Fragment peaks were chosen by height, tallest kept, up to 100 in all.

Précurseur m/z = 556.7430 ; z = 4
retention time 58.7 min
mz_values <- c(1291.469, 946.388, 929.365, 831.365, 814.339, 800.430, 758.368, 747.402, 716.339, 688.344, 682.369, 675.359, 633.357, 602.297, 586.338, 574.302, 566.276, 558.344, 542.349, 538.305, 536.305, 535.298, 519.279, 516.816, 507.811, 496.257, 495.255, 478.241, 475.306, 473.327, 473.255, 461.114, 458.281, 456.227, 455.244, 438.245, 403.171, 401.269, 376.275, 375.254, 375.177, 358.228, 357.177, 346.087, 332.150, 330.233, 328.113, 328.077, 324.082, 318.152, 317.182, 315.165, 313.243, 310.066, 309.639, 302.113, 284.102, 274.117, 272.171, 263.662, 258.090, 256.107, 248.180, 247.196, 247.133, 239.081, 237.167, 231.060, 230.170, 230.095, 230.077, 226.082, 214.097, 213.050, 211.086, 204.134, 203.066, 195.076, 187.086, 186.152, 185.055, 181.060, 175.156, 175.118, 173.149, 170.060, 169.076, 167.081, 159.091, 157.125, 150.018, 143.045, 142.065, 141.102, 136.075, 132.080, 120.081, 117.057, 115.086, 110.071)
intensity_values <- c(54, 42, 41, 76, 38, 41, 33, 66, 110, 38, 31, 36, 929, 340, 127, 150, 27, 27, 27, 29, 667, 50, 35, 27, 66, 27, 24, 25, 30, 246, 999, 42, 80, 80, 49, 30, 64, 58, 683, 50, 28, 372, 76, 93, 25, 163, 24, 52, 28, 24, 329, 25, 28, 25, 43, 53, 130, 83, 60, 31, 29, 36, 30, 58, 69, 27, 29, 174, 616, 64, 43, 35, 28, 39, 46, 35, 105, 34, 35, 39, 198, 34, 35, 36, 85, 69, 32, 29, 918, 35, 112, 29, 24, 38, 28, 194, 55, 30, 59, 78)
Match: (tmt)-QDENDDDDDWNPC(cam)K(tmt), probability 0.99
Formula: C85[13C]8H136N22[15N]2O37S; Calculated mass: 2222.9428 Da; Backbone bonds with an ion: 11 of 13; Protein: Importin subunit beta-1 (KPNB1, Q14974); Position in protein: 333-346; Taxon: Homo sapiens; Neutral mass: 2222.943 Da; Stretches of unproven order: none
Ions assigned: y(1) +K(tmt) at 376.275, y(2) +C(cam) at 536.305, y(3) +P at 633.357, y(3) 2+ at 317.182, y(4) +N at 747.402, b(1) +(tmt)-Q at 358.228, b(2) +D at 473.255, b(3) +E at 602.297, b(4) +N at 716.339, b(5) +D at 831.365, b(6) +D at 946.388, b(9) +DDD at 1291.469, y(2)-NH3 at 519.279, b(2)-H2O at 455.244, b(2)-NH3 at 456.227, b(5)-NH3 at 814.339, b(6)-NH3 at 929.365, a(1) at 330.233, a(3) at 574.302, a(4) at 688.344, internal DD-CO at 203.066, internal ND at 230.077, internal PC(cam)-CO at 230.095, internal DD at 231.060, internal PC(cam) at 258.090, internal DW-CO at 274.117, internal DW at 302.113, internal DDD at 346.087, internal DDDD at 461.114, Imm-W at 159.091, whole tag at 230.170

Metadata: Species sampled: Homo sapiens. The sample: strain: KKU-055; material: biliary tract cancer cells; extract: IMAC phosphopeptide enrichment. Proteolysis was carried out with trypsin. Run on Q Exactive.